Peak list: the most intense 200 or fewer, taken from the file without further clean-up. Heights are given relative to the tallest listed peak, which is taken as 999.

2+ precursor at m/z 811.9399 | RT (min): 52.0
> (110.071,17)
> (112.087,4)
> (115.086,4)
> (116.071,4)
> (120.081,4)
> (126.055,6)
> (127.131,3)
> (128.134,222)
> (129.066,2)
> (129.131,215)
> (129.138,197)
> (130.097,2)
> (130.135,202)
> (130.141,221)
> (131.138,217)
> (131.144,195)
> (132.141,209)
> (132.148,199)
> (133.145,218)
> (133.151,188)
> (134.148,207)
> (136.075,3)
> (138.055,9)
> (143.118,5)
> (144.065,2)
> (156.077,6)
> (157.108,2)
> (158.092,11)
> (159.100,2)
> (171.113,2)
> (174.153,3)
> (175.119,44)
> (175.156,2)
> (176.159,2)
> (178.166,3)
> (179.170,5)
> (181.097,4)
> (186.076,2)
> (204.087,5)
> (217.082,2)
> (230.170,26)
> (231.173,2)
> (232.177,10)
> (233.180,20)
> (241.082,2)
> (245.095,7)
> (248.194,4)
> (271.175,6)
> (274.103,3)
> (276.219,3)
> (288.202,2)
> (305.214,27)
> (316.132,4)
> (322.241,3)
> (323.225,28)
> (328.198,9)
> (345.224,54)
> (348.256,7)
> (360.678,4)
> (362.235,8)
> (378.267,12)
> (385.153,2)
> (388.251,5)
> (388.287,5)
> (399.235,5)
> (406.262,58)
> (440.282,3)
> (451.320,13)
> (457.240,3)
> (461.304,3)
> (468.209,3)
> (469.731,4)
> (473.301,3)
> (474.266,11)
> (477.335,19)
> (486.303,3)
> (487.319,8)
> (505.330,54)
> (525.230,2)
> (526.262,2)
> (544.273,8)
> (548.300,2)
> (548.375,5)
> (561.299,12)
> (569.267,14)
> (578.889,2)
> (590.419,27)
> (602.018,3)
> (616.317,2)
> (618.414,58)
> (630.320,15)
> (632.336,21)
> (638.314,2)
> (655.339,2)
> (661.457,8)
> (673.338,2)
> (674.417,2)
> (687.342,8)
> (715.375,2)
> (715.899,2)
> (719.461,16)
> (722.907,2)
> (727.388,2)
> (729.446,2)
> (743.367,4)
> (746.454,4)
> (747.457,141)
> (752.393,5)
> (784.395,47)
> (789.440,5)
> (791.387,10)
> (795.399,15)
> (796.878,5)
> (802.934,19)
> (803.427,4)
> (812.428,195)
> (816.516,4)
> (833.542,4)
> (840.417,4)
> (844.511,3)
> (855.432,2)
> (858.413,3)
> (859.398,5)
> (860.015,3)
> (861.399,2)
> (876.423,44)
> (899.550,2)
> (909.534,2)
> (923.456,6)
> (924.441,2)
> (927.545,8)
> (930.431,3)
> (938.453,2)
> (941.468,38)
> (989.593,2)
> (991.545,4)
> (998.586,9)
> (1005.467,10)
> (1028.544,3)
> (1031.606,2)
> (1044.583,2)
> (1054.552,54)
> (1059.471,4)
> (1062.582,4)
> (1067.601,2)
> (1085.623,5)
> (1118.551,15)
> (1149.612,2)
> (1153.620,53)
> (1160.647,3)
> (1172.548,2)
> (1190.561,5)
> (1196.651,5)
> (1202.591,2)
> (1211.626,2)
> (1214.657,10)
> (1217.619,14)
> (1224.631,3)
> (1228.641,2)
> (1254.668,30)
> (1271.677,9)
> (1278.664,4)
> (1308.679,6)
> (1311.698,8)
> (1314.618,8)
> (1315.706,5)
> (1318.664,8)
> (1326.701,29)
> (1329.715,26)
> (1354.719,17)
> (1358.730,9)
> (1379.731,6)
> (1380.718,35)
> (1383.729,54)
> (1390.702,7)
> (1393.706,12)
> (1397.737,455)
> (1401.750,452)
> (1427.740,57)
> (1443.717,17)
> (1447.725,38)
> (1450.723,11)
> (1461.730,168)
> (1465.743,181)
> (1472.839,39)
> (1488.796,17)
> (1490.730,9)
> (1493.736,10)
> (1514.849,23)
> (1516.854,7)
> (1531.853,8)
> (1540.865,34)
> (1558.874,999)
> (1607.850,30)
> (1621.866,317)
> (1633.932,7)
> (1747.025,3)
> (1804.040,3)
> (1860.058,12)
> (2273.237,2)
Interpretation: [+304.2071]-TVIEPM[+15.9949]ASEGLR
Match probability: 99%
Formula: C63[13C]7H120N16[15N]2O23S
Precursor mass error: -1.1 ppm
Backbone bonds with an ion: 11 of 11
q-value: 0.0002
Measured neutral mass: 1621.865 Da
Residues the ladder does not order: none
Fragment matches:
- immonium R-NH3, 112.09
- reporter, 127.13
- reporter, 128.13
- reporter, 129.13
- reporter, 129.14
- reporter, 130.14
- reporter, 130.14
- reporter, 131.14
- reporter, 131.14
- reporter, 132.14
- reporter, 132.15
- reporter, 133.15
- reporter, 133.15
- reporter, 134.15
- y1-H2O, 157.11
- y1-NH3, 158.09
- y1, 175.12
- y2-NH3, 271.18
- y2, 288.20
- whole tag, 305.21
- y3-NH3, 328.20
- y3, 345.22
- a1, 378.27
- b1, 406.26
- y4-NH3, 457.24
- y4, 474.27
- a2, 477.34
- b2-H2O, 487.32
- b2, 505.33
- y5-NH3, 544.27
- y5, 561.30
- a3, 590.42
- b3, 618.41
- y6, 632.34
- y7-CH4SO, 715.38
- a4, 719.46
- b4-H2O, 729.45
- b4, 747.46
- parent-H2O^2+, 802.93
- y8-CH4SO, 812.43
- a5, 816.52
- b5, 844.51
- y8-H2O, 858.41
- y8-NH3, 859.40
- y8, 876.42
- b6-CH4SO, 927.55
- y9-CH4SO, 941.47
- b6, 991.55
- b7-CH4SO, 998.59
- y9, 1005.47
- y10-CH4SO, 1054.55
- b7, 1062.58
- y10, 1118.55
- b8, 1149.61
- y11-CH4SO, 1153.62
- b9-CH4SO, 1214.66
- y11, 1217.62
- b10-CH4SO, 1271.68
- b9, 1278.66

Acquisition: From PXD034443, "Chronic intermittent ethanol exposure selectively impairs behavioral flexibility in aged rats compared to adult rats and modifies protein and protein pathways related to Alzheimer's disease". Species: Rattus norvegicus. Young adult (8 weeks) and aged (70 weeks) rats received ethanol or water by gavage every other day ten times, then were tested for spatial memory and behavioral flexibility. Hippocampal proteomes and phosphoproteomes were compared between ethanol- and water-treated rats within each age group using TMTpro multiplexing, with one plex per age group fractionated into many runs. Proteins were proteolysed with trypsin. Instrument | Q Exactive HF.